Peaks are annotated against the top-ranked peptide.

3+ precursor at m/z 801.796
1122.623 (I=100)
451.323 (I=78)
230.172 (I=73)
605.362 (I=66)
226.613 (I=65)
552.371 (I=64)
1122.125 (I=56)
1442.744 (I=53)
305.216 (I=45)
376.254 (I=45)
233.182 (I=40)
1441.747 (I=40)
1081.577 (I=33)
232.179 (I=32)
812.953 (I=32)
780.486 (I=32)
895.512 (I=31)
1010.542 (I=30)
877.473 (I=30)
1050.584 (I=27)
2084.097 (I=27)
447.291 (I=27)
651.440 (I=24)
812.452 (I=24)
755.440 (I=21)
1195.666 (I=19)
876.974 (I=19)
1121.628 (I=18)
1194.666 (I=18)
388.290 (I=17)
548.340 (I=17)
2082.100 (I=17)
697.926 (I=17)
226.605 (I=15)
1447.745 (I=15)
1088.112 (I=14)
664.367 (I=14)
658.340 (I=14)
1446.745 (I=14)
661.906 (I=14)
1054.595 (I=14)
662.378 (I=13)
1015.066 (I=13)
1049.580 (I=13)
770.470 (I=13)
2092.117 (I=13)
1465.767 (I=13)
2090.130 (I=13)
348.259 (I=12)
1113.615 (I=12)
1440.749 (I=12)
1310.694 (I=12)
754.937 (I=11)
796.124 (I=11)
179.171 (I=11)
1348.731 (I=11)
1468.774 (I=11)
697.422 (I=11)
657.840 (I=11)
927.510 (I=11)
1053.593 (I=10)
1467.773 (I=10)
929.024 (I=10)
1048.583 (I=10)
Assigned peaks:
m/z 451.323: y1
m/z 552.371: y2
m/z 651.440: y3
m/z 780.486: y4
m/z 895.512: y5
m/z 1010.542: y6
m/z 1081.577: y7
m/z 1194.666: y8
m/z 376.254: b1
m/z 447.291: b2
m/z 548.340: b3
m/z 662.378: b4
m/z 605.362: b6^2
m/z 661.906: b7^2
m/z 697.422: b8^2
m/z 754.937: b9^2
m/z 812.452: b10^2
m/z 876.974: b11^2
m/z 348.259: a1
m/z 796.124: p-17^3
m/z 305.216: intact tag
m/z 697.926: b8^2+i
m/z 755.440: b9^2+i
m/z 812.953: b10^2+i
m/z 877.473: b11^2+i
m/z 1195.666: y8+i
Interpretation: (tmtpro)-AATNK(tmtpro)DIADDEVTK(tmtpro)
How sure: very strong, 99%
Modified residues: a TMTpro tag on the N-terminus, a TMTpro tag on K5 and a TMTpro tag on K14
Elemental formula: C85[13C]21H178N20[15N]6O35
Calculated mass: 2402.3475 Da
Precursor neutral mass: 2402.366 Da
Order not fixed by the main ion series: K5-D6

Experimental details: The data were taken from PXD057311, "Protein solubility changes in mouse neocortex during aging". The sample analysed here came from Mus musculus. Conditions of this sample: run type: fraction series; material: neocortex; fraction: basic pH fraction 64. The protease used was trypsin. The peptide ions were fragmented by HCD; the mass spectrometer was Orbitrap Exploris 480.